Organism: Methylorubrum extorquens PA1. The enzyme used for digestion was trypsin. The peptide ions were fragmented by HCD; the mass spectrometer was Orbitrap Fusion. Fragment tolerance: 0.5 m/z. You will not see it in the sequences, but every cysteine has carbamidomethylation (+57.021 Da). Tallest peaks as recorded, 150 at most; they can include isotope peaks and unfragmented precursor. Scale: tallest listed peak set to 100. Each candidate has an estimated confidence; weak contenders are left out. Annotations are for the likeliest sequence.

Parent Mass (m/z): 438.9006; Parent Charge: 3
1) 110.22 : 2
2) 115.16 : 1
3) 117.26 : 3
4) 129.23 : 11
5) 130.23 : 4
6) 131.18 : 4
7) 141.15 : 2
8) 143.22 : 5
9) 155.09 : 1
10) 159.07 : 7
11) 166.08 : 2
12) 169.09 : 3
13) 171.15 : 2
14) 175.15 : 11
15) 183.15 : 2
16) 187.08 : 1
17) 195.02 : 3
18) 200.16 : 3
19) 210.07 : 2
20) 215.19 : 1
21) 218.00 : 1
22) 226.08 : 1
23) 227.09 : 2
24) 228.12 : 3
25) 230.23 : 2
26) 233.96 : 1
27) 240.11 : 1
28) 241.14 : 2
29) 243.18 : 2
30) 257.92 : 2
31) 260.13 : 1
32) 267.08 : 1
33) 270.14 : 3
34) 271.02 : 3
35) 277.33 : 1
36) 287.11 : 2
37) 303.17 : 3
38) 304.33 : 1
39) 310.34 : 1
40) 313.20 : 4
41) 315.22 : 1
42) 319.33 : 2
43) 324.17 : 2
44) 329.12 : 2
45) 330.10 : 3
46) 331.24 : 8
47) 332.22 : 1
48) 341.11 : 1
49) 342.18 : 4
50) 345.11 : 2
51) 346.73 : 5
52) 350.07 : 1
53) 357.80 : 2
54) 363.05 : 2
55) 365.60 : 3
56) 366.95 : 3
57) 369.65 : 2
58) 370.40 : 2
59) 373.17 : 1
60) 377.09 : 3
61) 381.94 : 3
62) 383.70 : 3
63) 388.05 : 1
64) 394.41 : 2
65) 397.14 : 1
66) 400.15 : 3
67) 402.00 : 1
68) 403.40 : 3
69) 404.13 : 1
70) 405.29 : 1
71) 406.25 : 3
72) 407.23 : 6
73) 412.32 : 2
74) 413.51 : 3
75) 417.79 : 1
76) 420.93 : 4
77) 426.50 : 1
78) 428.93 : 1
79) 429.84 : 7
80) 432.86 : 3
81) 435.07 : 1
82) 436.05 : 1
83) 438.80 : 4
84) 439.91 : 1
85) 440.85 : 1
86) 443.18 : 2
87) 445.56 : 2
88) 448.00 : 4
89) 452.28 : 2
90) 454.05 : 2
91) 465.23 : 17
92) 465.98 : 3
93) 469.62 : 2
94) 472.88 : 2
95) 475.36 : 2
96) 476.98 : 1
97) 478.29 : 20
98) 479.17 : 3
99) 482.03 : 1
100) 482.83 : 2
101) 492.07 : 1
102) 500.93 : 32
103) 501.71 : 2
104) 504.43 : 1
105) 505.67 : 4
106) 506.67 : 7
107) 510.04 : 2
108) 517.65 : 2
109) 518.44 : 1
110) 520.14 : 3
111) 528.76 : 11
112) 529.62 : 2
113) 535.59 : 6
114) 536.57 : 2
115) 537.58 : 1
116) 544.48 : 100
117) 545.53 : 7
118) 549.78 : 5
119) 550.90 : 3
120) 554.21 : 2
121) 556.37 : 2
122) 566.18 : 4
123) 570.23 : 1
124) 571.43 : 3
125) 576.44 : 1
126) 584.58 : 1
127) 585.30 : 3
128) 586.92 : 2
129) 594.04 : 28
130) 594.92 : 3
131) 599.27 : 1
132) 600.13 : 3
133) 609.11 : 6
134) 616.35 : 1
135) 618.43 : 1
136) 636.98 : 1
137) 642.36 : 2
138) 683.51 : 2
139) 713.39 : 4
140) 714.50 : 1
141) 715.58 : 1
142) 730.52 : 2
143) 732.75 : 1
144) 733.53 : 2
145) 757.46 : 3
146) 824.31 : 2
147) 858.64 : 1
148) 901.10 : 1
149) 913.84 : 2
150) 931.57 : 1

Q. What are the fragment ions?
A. 175.15 is y1+ +R, 331.24 is y2+ +R, 465.23 is y8++, 500.93 is y9++ +A, 544.48 is y10++ +S, 594.04 is y11++ +V, 129.23 is b2+ +GA, 228.12 is b3+ +V, 585.30 is b7+, 200.16 is a3+

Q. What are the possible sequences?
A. GAVSAAQAAQERR
ID confidence: 0.99

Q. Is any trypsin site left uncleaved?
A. Missed cleavage count: 1; located after R12.

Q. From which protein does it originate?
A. Serine--tRNA ligase (serS, A9VY49), residues 39 to 51.

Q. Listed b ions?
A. b2, b3 and b7.

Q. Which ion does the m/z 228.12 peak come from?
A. Assignment for m/z 228.12: b3+, i.e. the first 3 residues (GAV), charge 1+.